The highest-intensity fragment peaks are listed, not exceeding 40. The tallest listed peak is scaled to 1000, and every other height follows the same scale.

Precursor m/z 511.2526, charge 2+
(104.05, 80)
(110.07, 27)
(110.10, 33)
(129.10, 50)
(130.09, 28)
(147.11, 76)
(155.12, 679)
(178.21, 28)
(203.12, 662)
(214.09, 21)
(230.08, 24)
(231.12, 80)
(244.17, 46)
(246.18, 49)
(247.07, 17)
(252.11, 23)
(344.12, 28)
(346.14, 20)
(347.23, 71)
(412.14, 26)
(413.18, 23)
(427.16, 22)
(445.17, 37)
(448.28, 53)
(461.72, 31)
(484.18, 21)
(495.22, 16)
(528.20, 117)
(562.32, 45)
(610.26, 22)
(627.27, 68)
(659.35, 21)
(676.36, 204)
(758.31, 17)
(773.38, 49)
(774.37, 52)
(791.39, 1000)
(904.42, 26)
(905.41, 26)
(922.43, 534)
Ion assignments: {"y7": 791.39, "a2": 203.12, "y8": 922.43, "y6": 676.36, "imm M": 104.05, "b2": 231.12, "y1": 147.11, "y3": 347.23, "y4": 448.28, "y7-17": 774.37, "y1-18": 129.10, "y7-18": 773.38, "y2": 246.18, "y5": 562.32, "internal DNNT": 445.17, "y8^2": 461.72, "internal DNN": 344.12, "y1-17": 130.09, "y8-17": 905.41, "y8-18": 904.42, "internal DN": 230.08, "y6-17": 659.35, "b3": 346.14, "b7-18": 758.31, "internal MD": 247.07}
Best hit: VMDNNTTVK [99%]
Modifications: none

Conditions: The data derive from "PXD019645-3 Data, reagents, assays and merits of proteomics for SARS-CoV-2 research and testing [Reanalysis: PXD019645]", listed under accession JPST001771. Cleaved with trypsin. Data acquired on Orbitrap Fusion Lumos.